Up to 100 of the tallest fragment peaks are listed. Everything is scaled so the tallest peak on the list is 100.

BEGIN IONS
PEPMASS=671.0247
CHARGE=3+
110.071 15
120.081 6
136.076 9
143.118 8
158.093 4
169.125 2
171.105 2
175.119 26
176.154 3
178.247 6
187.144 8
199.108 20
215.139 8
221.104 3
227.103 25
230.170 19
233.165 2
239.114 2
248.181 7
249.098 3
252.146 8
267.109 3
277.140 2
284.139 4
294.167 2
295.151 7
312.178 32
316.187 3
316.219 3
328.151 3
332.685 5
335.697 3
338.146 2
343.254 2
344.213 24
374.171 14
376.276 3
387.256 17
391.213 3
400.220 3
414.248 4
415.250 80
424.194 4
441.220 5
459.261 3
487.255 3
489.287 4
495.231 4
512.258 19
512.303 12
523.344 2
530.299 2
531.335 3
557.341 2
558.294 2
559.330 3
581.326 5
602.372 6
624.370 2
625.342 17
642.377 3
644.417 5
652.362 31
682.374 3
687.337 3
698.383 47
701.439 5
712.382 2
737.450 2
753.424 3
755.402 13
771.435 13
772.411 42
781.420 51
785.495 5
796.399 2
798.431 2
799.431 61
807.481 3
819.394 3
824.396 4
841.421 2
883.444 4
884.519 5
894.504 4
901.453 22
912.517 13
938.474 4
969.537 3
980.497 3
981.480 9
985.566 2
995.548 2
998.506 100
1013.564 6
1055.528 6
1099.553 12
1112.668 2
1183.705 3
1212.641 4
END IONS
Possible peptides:
1. [TMT6plex]-NAPWTLTPEFLAEHR - firm, 99%
Mods: a TMT 6/10/11-plex tag on the N-terminus | Elemental formula: C90[13C]4H140N23[15N]O25 | Monoisotopic mass: 2010.0526 Da | Bonds covered: 14 of 14 | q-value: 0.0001 | From protein: Choline-phosphate cytidylyltransferase A (PCYT1A, P49585) | Protein positions: 148-162 | Species: Homo sapiens | Order not shown by the fragments: none
Assignments: y1+ 175.12, y2+ 312.18, y3+ 441.22, y4+ 512.26, y5+ 625.34, y6+ 772.41, y7+ 901.45, y8+ 998.51, y9+ 1099.55, y10+ 1212.64, b1+ 344.21, b2+ 415.25, b3+ 512.30, b4+ 698.38, b5+ 799.43, b6+ 912.52, b7+ 1013.56, y1-NH3+ 158.09, y2-H2O+ 294.17, y2-NH3+ 295.15, y3-NH3+ 424.19, y4-NH3+ 495.23, y7-H2O+ 883.44, y8-H2O+ 980.50, y8-NH3+ 981.48, b5-H2O+ 781.42, b6-H2O+ 894.50, b7-H2O+ 995.55, a1+ 316.22, a2+ 387.26, a5+ 771.44, a6+ 884.52, a7+ 985.57, int TL-CO 187.14, int TP 199.11, int TL 215.14, int PE 227.10, int EH-CO 239.11, int EH-H2O 249.10, int EH 267.11, int PW 284.14, int TLT 316.19, int TPE 328.15, int AEH 338.15, int PEF 374.17, int PEFL 487.26, int PEFLA 558.29, int PEFLAE 687.34, immonium H 110.07, immonium F 120.08, whole tag 230.17

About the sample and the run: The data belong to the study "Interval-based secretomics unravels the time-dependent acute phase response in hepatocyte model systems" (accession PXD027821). organism=Homo sapiens. Recorded for this sample: material: secretome (cell culture supernatant). Protein cleavage by trypsin. Acquired on Q Exactive.